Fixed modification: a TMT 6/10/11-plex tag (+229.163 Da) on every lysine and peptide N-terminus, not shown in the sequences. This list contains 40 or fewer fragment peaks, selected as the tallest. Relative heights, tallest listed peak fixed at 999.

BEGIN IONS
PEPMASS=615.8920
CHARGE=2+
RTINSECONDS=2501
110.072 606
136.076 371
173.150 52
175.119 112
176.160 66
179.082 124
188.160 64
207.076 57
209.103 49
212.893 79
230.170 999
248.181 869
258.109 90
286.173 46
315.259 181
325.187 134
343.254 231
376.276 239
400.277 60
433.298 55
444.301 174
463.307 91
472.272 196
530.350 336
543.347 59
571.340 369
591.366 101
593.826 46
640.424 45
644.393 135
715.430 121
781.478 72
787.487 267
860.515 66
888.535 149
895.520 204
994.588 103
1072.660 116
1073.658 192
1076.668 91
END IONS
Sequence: ITPVQSK 99%
Modifications: only the fixed ones | Chemical formula: C50[13C]8H101N11[15N]2O15 | Precursor error: -4.4 ppm | Explained intensity: 33% | Cleavages seen: 5 of 6 | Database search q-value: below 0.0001 | Organism: Equus caballus | Neutral mass: 1229.769 Da | Residues whose order the peaks leave open: P3-V4
Fragment matches:
* 230.170 = cleaved tag
* 787.487 = y5
* 376.276 = y1
* 343.254 = b1
* 315.259 = a1
* 444.301 = b2
* 888.535 = y6
* 591.366 = y3
* 463.307 = y2
* 640.424 = b4
Likely co-fragmented peptide: NQVPINVHANPGK, charge 3, m/z 616.02; its peaks: y2 433.298, b2 472.272, y3 530.350, b3 571.340, y4 644.393, y5 715.430, b5 781.478, b6 895.520, b7 994.588

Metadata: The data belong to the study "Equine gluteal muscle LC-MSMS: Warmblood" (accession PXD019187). This sample is of Equus caballus origin. Experimental condition: strain: Warmblood; material: gluteus medius muscle; mixed groups: myofibrillar myopathy and control horses in one TMT10 set; extract: RIPA buffer protein extract, tryptic peptides. Digestion enzyme: trypsin. Which instrument? Q Exactive HF.